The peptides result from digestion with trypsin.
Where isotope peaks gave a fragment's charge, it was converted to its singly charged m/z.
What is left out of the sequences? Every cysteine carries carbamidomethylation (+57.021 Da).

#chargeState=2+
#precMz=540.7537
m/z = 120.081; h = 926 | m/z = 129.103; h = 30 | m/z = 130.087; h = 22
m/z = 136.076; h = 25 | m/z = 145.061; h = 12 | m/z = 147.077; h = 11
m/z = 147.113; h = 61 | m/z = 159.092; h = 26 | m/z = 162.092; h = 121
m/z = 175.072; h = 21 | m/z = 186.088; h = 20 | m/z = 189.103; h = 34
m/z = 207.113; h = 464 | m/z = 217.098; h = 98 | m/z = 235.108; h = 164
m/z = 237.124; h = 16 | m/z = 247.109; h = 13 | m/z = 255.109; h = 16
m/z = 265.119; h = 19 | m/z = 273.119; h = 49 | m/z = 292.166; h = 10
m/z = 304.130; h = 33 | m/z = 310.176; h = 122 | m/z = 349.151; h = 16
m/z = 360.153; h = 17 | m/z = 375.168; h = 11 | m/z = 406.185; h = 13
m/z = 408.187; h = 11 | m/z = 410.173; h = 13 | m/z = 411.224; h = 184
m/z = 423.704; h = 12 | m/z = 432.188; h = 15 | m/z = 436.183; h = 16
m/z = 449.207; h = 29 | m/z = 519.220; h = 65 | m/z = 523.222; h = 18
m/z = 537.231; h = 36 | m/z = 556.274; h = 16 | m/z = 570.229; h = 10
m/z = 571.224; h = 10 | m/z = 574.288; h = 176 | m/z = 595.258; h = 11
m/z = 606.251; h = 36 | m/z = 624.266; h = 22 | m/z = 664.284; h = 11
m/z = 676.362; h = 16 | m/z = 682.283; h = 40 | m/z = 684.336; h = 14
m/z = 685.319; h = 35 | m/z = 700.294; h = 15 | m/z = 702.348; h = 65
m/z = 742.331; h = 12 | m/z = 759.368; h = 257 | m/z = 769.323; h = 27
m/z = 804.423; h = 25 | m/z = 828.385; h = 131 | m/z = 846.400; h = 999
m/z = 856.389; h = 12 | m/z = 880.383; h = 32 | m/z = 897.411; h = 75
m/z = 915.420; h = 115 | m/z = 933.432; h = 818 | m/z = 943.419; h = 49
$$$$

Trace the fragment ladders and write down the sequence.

Precursor record: m/z 540.7537 | charge 2+ | neutral mass 1079.493 Da.

y ladder, starting at 19.018 for water plus a proton, read from the C-terminus:
y1 147.113: +128.095 = K
y2 310.176: +163.063 = Y
y3 411.224: +101.048 = T
y4 574.288: +163.064 = Y
y5 702.348: +128.060 = Q
y6 759.368: +57.020 = G
y7 846.400: +87.032 = S
y8 933.432: +87.032 = S
End of the y ladder to MH+: 147.07 = F

matched_peptide = FSSGQYTYK; calculated_mass = 1079.492 Da.

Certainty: very high, 99%
Assignments:
immonium F 120.081
y1-18 129.103
y1-17 130.087
immonium Y 136.076
int. SG 145.061
int. SS-28 147.077
y1 147.113
int. SS 175.072
int. GQ 186.088
a2 207.113
b2-18 217.098
b2 235.108
int. YT-28 237.124
int. YT-18 247.109
int. SGQ-18 255.109
int. YT 265.119
int. SGQ 273.119
y2-18 292.166
b3-18 304.130
y2 310.176
int. GQY 349.151
int. SSGQ 360.153
y3 411.224
y7(2+) 423.704
int. SGQY 436.183
y4-18 556.274
y4 574.288
y5-18 684.336
y5-17 685.319
y5 702.348
y6 759.368
y7-18 828.385
y7 846.400
y8-18 915.420
y8 933.432